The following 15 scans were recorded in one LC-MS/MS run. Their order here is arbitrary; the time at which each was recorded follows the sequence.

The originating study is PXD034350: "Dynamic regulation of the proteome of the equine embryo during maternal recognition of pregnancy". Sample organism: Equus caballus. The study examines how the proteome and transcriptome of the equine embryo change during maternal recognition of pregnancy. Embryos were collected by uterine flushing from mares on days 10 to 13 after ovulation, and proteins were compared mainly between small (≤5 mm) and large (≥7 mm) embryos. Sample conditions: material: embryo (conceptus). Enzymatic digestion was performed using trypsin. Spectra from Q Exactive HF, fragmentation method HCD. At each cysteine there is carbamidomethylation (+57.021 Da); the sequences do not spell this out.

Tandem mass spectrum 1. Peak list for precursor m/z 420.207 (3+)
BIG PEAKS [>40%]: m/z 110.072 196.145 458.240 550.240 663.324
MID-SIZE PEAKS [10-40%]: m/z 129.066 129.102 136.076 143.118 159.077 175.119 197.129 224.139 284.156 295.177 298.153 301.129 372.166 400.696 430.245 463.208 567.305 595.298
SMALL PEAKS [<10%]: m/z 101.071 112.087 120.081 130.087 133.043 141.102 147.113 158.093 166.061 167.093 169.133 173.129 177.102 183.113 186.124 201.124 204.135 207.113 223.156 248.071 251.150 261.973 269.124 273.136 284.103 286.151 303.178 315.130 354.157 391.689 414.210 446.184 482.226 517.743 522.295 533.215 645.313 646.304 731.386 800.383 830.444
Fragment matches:
110.07	immonium H
550.24	y_4
663.32	y_5
197.13	a_2
136.08	immonium Y
175.12	y_1
400.70	y_6^2+
463.21	y_3
372.17	internal AYH
301.13	internal YH
251.15	internal HL
286.15	y_2-17
800.38	y_6
223.16	internal HL-28
303.18	y_2
207.11	b_2-18
101.07	immonium Q
533.22	y_4-17
645.31	y_5-18
646.30	y_5-17
446.18	y_3-17
517.74	y_8^2+
158.09	y_1-17
133.04	immonium C(cam)
482.23	y_7^2+
248.07	internal SC
201.12	internal LS
273.14	internal YH-28
414.21	internal YHL
173.13	internal LS-28
112.09	immonium R-17
391.69	y_6-18^2+
183.11	internal LS-18
Top hit: (-17.03)-QIAYHLSCQR (secure)
RT: 26.2 min

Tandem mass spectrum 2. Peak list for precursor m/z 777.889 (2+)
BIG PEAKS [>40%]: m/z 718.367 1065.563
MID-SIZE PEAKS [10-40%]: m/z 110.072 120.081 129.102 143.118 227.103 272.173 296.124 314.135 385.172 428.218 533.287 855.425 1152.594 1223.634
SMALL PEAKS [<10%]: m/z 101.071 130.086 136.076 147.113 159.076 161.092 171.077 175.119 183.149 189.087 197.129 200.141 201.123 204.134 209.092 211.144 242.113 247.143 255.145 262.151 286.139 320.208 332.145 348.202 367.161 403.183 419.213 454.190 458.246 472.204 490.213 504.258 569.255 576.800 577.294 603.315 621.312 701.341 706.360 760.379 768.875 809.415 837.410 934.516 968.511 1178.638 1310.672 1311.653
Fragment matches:
718.37	y_5
1065.56	y_8
314.14	b_3-18
385.17	b_4-18
1152.59	y_9
855.43	y_6
110.07	immonium H
227.10	b_2-18
272.17	y_2
533.29	y_8^2+
428.22	y_6^2+
1223.63	y_10
837.41	b_8
175.12	y_1
403.18	b_4
472.20	b_5-18
490.21	b_5
576.80	y_9^2+
332.15	b_3
136.08	immonium Y
809.42	a_8
348.20	internal PLH
1310.67	y_11
968.51	y_7
255.15	y_2-17
159.08	internal SA
171.08	internal TS-18
458.25	y_3
183.15	internal PL-28
768.88	p-18^2+
569.26	b_6-18
706.36	y_12^2+
621.31	y_4
701.34	y_5-17
211.14	internal PL
161.09	internal TS-28
419.21	b_8^2+
603.32	y_10-18^2+
189.09	internal TS
Top hit: (+42.01)-TTSASPLHPYWPR (secure)
RT: 36.7 min

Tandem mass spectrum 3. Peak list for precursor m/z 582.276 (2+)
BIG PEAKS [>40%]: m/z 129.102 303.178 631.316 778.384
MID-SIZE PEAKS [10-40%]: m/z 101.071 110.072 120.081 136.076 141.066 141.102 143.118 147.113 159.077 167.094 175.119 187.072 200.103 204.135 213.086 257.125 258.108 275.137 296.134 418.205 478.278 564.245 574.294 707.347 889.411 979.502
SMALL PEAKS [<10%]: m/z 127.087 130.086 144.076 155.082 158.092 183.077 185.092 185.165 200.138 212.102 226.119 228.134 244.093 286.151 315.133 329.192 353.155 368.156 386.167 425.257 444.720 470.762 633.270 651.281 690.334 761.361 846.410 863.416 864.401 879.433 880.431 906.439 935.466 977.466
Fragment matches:
778.38	y_7
303.18	y_2
631.32	y_6
175.12	y_1
187.07	b_2
200.10	internal AQ
574.29	y_5
120.08	immonium F
159.08	a_2
101.07	immonium Q
258.11	b_3
889.41	y_8-17
418.21	y_3
906.44	y_8
286.15	y_2-17
444.72	y_8-18^2+
244.09	internal DQ
315.13	internal DAQ
368.16	b_4-18
761.36	y_7-17
386.17	b_4
158.09	y_1-17
Top hit: ADAQFGGVDQR (secure)
RT: 27.6 min

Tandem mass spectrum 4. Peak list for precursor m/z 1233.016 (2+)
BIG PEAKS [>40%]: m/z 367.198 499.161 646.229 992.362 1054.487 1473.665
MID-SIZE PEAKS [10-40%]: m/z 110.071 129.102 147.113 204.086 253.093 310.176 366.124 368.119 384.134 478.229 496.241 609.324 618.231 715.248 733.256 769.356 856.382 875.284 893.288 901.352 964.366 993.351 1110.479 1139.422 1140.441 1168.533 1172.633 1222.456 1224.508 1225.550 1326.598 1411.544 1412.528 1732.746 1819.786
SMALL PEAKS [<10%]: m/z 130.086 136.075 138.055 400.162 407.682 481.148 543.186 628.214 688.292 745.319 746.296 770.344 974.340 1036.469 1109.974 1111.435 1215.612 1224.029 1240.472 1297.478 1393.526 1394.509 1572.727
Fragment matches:
1054.49	y_9
499.16	b_4
646.23	b_5
992.36	b_8
367.20	y_3
1473.67	y_13
1225.55	y_11
1326.60	y_12
496.24	y_4
384.13	b_3
253.09	internal DH
1139.42	b_9
733.26	b_6
893.29	b_7
856.38	y_7
110.07	immonium H
1411.54	b_12
618.23	a_5
769.36	y_6
1110.48	y_19^2+ iso1
1168.53	y_10
147.11	y_1
609.32	y_5
715.25	b_6-18
1224.51	p-17^2+
1222.46	b_10-18
964.37	a_8
310.18	y_2
366.12	b_3-18
875.28	b_7-18
1819.79	y_16
129.10	y_1-18
1732.75	y_15
368.12	internal DHD
478.23	y_4-18
1036.47	y_9-18
1109.97	y_19^2+
1572.73	y_14
688.29	internal PTSCIE
1111.44	a_9
746.30	b_13-17^2+
481.15	b_4-18
1240.47	b_10
130.09	y_1-17
1297.48	b_11
400.16	internal HDF
628.21	b_5-18
1393.53	b_12-18
1394.51	b_12-17
974.34	b_8-18
136.08	immonium Y
Top hit: MDHDFSCVFTGNPTSCIEGYK (secure)
RT: 37.3 min

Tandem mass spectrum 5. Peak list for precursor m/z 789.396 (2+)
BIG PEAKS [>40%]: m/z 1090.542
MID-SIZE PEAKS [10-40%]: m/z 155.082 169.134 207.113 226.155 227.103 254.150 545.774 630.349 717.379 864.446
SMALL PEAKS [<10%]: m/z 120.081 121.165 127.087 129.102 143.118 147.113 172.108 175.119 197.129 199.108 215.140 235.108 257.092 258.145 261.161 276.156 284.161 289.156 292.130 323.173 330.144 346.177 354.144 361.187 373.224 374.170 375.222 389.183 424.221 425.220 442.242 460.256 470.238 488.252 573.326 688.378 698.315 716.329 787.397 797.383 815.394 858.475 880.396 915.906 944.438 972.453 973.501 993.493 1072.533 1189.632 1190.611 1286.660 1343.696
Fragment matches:
1090.54	y_10
155.08	internal GP
545.77	y_10^2+
169.13	internal PV-28
864.45	y_8
207.11	a_2
717.38	y_7
254.15	internal GPV
630.35	y_6
227.10	internal PE
460.26	a_5
127.09	internal GP-28
573.33	y_5
197.13	internal PV
993.49	y_9
292.13	b_3
235.11	b_2
488.25	b_5
1072.53	y_10-18
1343.70	y_13
199.11	internal PT
374.17	internal PEF
129.10	y_1-18
258.15	y_2-18
389.18	b_4
276.16	y_2
470.24	b_5-18
147.11	y_1
120.08	immonium F
375.22	y_3
1286.66	y_12
361.19	a_4
Top hit: SFGPVPEFSGPTVEK (secure)
RT: 37.0 min

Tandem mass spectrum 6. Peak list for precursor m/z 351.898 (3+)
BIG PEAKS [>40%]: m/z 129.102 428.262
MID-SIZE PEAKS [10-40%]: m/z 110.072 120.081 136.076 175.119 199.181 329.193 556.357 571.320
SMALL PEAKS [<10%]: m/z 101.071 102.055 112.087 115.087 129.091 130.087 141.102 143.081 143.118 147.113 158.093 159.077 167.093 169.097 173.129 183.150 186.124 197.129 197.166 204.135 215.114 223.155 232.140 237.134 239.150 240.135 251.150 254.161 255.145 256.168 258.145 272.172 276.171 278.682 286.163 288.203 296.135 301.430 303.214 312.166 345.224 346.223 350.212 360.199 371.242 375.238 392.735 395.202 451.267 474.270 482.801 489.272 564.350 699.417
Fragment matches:
571.32	y_5
175.12	y_1
345.22	y_3
699.42	y_6
232.14	y_2
350.21	y_6^2+
215.11	y_2-17
158.09	y_1-17
474.27	y_4
286.16	y_5^2+
112.09	immonium R-17
346.22	p-17^3+
102.06	immonium E
Top hit: KLIKPEIGR (secure)
RT: 24.1 min

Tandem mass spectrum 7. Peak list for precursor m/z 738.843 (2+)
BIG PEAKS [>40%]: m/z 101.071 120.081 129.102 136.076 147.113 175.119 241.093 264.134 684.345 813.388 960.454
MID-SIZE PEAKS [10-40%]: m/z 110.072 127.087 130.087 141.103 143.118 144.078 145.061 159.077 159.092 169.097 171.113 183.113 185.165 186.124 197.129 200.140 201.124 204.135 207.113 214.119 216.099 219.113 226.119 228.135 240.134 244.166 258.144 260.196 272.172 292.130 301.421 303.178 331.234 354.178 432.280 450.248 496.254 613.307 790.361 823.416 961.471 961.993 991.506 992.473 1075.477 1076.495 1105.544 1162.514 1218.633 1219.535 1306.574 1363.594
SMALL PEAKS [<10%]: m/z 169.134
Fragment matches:
136.08	immonium Y
684.35	y_5
120.08	immonium F
101.07	immonium Q
960.45	y_7
175.12	y_1
813.39	y_6
143.12	a_2
450.25	y_3
1075.48	y_8
613.31	y_4
171.11	b_2
1219.54	y_10
258.14	b_3
1162.51	y_9
1363.59	y_12
240.13	b_3-18
303.18	y_2
1306.57	y_11
Top hit: LGSGSDFEAYFQR (secure)
RT: 38.2 min

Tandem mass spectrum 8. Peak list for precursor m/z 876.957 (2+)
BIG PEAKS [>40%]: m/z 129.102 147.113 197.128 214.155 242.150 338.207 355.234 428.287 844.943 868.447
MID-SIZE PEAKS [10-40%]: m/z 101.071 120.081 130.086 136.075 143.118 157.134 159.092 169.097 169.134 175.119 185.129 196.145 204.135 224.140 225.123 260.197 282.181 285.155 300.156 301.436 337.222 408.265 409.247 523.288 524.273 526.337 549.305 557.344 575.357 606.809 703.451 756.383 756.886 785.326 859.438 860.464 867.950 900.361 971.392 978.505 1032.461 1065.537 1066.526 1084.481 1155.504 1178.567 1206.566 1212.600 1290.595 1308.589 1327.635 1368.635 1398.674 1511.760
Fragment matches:
428.29	y_4
214.16	a_2
242.15	b_2
355.23	b_3
338.21	b_3-17
129.10	y_1-18
147.11	y_1
868.45	p-17^2+
1065.54	y_9
260.20	y_2
1398.67	y_12
1212.60	y_10
120.08	immonium F
1327.64	y_11
867.95	p-18^2+
130.09	y_1-17
224.14	b_2-18
524.27	b_5-17
1511.76	y_13
703.45	y_6
300.16	internal LAD
523.29	b_5-18
169.10	internal PA
575.36	y_5
756.89	y_13^2+ iso1
337.22	b_3-18
282.18	internal PAI
756.38	y_13^2+
606.81	y_10^2+
225.12	b_2-17
1308.59	b_11-17
185.13	internal LA
101.07	a_1
409.25	b_4-17
978.51	y_8
408.27	b_4-18
157.13	internal LA-28
Top hit: QLLADFSCDKFPAIK (secure)
RT: 37.9 min

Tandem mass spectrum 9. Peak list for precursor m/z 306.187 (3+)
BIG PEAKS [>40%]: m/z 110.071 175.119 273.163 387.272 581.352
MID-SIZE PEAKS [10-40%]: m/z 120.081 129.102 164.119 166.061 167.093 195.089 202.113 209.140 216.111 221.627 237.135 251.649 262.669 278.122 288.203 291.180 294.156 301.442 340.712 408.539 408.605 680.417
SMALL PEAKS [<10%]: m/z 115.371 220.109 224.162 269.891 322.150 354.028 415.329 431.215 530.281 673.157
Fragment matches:
110.07	immonium H
387.27	y_3
581.35	y_5
273.16	y_7^3+
175.12	y_1
288.20	y_2
209.14	a_2
237.14	b_2
291.18	y_5^2+
262.67	y_4^2+
680.42	y_6
167.09	internal GH-28
294.16	internal HVG
195.09	internal GH
340.71	y_6^2+
431.22	internal HVGH
530.28	b_5
Top hit: VHVGHVLR (secure)
RT: 22.4 min

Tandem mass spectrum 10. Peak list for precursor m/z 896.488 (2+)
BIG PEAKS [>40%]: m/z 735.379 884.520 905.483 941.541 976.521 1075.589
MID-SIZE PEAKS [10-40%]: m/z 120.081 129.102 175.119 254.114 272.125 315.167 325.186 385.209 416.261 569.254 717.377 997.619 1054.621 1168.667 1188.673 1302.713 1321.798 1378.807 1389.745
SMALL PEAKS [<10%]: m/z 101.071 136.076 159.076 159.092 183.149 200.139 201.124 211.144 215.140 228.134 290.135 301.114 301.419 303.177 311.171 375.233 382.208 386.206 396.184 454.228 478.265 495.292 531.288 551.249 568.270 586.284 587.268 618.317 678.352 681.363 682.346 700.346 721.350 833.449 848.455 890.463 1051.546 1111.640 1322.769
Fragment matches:
976.52	y_9
1075.59	y_10
905.48	y_8
735.38	y_6
1389.75	y_13
272.13	b_3-18
416.26	y_3
175.12	y_1
1302.71	y_12
1188.67	y_11
120.08	immonium F
717.38	b_7
315.17	internal LSN
385.21	b_4-18
228.13	internal NL
531.29	y_4
848.46	y_7
215.14	internal TL
586.28	b_6-18
303.18	y_2
201.12	internal LS
290.14	b_3
678.35	y_5
700.35	b_7-17
101.07	immonium Q
200.14	internal NL-28
587.27	b_6-17
Top hit: STTLSNLVAGLGFDLQR (secure)
RT: 48.1 min

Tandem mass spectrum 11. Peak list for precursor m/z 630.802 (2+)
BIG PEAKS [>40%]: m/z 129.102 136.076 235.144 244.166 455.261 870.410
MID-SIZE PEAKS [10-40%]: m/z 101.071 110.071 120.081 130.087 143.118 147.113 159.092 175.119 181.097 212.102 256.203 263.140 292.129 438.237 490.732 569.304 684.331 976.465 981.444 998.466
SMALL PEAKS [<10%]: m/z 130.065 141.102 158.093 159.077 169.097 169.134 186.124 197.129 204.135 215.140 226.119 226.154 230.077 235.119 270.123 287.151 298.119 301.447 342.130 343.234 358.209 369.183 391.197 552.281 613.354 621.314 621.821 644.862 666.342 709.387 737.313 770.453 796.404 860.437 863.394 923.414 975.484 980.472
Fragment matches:
136.08	immonium Y
235.14	a_2
129.10	y_1-18
870.41	y_7
455.26	y_4
244.17	y_2
684.33	y_6
569.30	y_5
981.44	y_8-17
101.07	immonium Q
490.73	y_8-18^2+
292.13	internal YQ
998.47	y_8
263.14	b_2
212.10	internal NP
159.09	immonium W
147.11	y_1
438.24	y_4-17
130.09	y_1-17
226.15	y_2-18
391.20	b_3
552.28	y_5-17
358.21	y_3
230.08	internal DN
Top hit: VYQWDNPNPK (secure)
RT: 30.0 min

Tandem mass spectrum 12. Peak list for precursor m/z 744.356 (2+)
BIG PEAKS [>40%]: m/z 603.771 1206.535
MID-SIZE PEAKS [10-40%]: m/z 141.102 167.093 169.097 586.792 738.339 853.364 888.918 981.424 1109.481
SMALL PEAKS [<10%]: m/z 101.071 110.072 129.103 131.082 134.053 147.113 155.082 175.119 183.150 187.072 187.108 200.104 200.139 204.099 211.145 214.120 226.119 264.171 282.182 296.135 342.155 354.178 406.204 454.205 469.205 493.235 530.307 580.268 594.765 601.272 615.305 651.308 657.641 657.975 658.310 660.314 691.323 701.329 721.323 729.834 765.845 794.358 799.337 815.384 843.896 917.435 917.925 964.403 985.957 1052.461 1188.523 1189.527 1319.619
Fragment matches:
603.77	y_13^2+
1206.54	y_13
169.10	b_2
738.34	y_8
1109.48	y_12
853.36	y_9
141.10	a_2
981.42	y_10
175.12	y_1
469.21	internal PGAQD
226.12	internal PGA
580.27	y_6
1319.62	y_14
1052.46	y_11
651.31	y_7
660.31	y_14^2+
155.08	internal PG
282.18	b_3
354.18	internal PGAQ
594.77	y_13-18^2+
264.17	b_3-18
493.24	y_5
183.15	internal PL-28
101.07	immonium Q
1189.53	y_13-18 iso1
211.15	internal PL
1188.52	y_13-18
964.40	y_10-17
406.20	y_4
200.10	internal AQ
Top hit: APLPGAQDSASSGSSR (secure)
RT: 25.6 min

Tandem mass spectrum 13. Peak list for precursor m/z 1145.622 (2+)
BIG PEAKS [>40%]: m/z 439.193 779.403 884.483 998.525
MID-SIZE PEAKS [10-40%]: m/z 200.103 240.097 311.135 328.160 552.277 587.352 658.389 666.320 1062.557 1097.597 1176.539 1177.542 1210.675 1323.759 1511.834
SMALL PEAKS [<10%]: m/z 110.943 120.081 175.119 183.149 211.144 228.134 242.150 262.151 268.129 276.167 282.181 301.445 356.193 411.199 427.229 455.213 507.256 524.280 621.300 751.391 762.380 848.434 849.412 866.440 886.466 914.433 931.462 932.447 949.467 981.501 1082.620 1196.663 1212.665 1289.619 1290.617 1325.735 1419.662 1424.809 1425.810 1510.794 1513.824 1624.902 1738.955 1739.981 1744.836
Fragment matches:
779.40	b_7
998.53	y_9
884.48	y_8
439.19	b_4
1210.68	y_11
552.28	b_5
587.35	y_5
1097.60	y_10
658.39	y_6
666.32	b_6
1511.83	y_14
311.14	b_3
200.10	internal QA
1323.76	y_12
328.16	internal QAQ
240.10	b_2
1062.56	b_10-18
1425.81	y_13 iso1
1424.81	y_13
175.12	y_1
981.50	y_9-17
866.44	b_8
849.41	b_8-17
1738.96	y_16
762.38	b_7-17
276.17	y_2
411.20	a_4
524.28	a_5
848.43	b_8-18
356.19	internal QLN
228.13	internal LN
949.47	b_9-18
242.15	internal QL
427.23	internal AQLN
Top hit: (-17.03)-QQAQLNLSTLLVNPEAPTLTR (secure)
RT: 49.1 min

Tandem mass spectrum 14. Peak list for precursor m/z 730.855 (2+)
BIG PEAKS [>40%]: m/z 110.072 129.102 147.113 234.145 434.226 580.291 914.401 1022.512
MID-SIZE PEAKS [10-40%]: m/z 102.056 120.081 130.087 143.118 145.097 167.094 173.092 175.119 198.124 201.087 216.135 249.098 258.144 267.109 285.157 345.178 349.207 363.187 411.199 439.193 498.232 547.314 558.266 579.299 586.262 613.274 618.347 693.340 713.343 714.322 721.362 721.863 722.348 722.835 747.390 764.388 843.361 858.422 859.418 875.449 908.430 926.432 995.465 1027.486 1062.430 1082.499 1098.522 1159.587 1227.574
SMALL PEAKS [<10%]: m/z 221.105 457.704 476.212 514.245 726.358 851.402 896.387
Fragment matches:
234.15	y_2
129.10	y_1-18
914.40	b_8
110.07	immonium H
434.23	y_4
1022.51	y_9
580.29	y_10^2+
147.11	y_1
439.19	b_4
120.08	immonium F
586.26	b_5
1027.49	b_9
345.18	y_3-18
875.45	y_8
173.09	b_2
843.36	b_7
267.11	internal EH
714.32	b_6
130.09	y_1-17
216.14	y_2-18
411.20	a_4
363.19	y_3
747.39	y_7
858.42	y_8-17
618.35	y_6
558.27	a_5
722.35	p-17^2+
145.10	a_2
249.10	internal EH-18
1098.52	b_10
547.31	y_5
102.06	immonium E
201.09	internal AE
1227.57	b_11
896.39	b_8-18
457.70	b_8^2+
514.25	b_9^2+
476.21	internal FQEA
Top hit: TAEHFQEAIAESK (secure)
RT: 27.0 min

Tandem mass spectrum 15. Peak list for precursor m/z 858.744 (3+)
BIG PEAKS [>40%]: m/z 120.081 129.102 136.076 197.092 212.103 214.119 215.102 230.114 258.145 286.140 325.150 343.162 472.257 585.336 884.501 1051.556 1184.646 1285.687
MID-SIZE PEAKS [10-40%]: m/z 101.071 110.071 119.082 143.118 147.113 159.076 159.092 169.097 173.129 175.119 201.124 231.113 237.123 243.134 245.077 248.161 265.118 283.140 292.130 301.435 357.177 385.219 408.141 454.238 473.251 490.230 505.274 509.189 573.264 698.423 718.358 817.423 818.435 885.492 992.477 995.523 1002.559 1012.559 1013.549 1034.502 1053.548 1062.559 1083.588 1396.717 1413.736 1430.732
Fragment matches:
230.11	internal TQ
136.08	immonium Y
325.15	b_3-18
120.08	immonium F
212.10	internal TQ-18
472.26	y_4
1285.69	y_11
129.10	y_1-18
585.34	y_5
197.09	b_2-18
884.50	y_7
343.16	b_3
1184.65	y_10
215.10	b_2
408.14	internal YED
1083.59	y_9
101.07	immonium Q
698.42	y_6
1012.56	y_8
237.12	internal TY-28
147.11	y_1
265.12	internal TY
159.09	immonium W
1413.74	y_12
292.13	internal YQ
385.22	y_3
110.07	immonium H
490.23	b_4
995.52	y_8-17
248.16	y_2
573.26	b_5-18
509.19	internal TYED
173.13	internal LS-28
245.08	internal ED
992.48	y_16^2+
201.12	internal LS
1396.72	y_12-17
454.24	y_4-18
Top hit: (+42.01)-ATQFTYEDYQTTAQWLLSHTK (secure)
RT: 48.1 min